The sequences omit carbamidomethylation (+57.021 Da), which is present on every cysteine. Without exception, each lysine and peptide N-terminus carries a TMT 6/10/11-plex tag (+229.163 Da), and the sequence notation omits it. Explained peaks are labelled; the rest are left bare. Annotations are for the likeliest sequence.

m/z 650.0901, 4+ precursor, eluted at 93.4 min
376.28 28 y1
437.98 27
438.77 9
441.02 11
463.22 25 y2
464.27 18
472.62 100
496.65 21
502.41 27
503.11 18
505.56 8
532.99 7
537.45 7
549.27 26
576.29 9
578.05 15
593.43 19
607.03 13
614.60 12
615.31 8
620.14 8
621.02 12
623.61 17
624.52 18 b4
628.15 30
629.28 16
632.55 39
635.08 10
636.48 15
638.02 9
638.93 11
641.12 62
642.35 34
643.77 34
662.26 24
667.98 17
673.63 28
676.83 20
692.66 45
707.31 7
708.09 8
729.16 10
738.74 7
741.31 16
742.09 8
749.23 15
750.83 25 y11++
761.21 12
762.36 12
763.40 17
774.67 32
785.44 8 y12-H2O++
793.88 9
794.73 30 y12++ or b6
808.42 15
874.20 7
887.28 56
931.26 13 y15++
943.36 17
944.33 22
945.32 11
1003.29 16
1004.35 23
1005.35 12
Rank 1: SPPLLGSESPYEDFLSADSK (90%)
Modifications: only the fixed ones | Share of listed intensity explained: 12% | Bonds covered: 5 of 19 | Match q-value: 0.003 | Taxon: Mus musculus | Neutral mass: 2596.331 Da | Stretches of unproven order: S1-L4, G6-S9, P10-D18

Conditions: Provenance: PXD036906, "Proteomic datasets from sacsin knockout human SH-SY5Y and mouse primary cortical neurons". Sample organism: Mus musculus. Digestion protease: trypsin. The data were collected using CID fragmentation. Fragment masses are of low resolution, good to about 0.5 m/z.